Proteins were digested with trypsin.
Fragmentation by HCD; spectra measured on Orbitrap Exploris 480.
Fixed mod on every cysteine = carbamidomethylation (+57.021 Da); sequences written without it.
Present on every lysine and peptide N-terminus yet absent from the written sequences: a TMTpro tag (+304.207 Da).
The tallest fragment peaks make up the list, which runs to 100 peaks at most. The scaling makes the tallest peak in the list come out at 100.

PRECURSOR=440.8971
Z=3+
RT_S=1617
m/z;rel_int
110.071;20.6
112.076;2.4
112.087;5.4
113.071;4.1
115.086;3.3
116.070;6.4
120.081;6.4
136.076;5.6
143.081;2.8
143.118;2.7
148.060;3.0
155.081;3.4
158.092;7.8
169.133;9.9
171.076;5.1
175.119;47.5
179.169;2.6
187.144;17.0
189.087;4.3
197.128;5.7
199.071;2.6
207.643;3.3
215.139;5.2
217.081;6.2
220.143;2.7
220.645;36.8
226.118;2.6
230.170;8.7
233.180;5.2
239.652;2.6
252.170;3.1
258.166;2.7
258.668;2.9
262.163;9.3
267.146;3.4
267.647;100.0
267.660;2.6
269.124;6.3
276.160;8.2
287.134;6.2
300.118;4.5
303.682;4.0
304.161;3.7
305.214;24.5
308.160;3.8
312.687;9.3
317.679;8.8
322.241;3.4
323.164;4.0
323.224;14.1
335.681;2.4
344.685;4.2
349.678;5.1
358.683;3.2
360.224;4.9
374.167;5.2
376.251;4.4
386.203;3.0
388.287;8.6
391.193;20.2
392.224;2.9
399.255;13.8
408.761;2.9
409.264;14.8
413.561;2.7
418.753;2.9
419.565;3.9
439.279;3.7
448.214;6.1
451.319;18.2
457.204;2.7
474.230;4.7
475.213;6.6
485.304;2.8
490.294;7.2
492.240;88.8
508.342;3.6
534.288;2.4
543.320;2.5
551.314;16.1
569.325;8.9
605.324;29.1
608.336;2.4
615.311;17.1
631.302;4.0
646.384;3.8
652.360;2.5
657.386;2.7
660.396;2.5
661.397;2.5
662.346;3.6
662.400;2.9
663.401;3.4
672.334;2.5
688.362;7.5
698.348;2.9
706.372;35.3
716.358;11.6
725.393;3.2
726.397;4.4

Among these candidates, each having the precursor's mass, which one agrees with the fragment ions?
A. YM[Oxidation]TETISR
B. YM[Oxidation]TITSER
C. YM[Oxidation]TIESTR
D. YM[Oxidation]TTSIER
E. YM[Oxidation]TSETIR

Result: B, YM[Oxidation]TITSER. The b and y ions that match come to 5 for A, 8 for B, 6 for C, 6 for D and 5 for E.

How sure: near certain
Fragment assignments:
y1: 175.119
y2: 304.161
y3: 391.193
y4: 492.240
y5: 605.324
y6: 706.372
b2: 615.311
b3: 716.358
y1-NH3: 158.092
y2-NH3: 287.134
y3-NH3: 374.167
y4-H2O: 474.230
y4-NH3: 475.213
y6-H2O²⁺: 344.685
b2-CH4SO: 551.314
b3-CH4SO: 652.360
b3-H2O: 698.348
a3: 688.362
precursor-CH4SO³⁺: 419.565
immonium R-NH3: 112.087
immonium Y: 136.076
tag ion: 305.214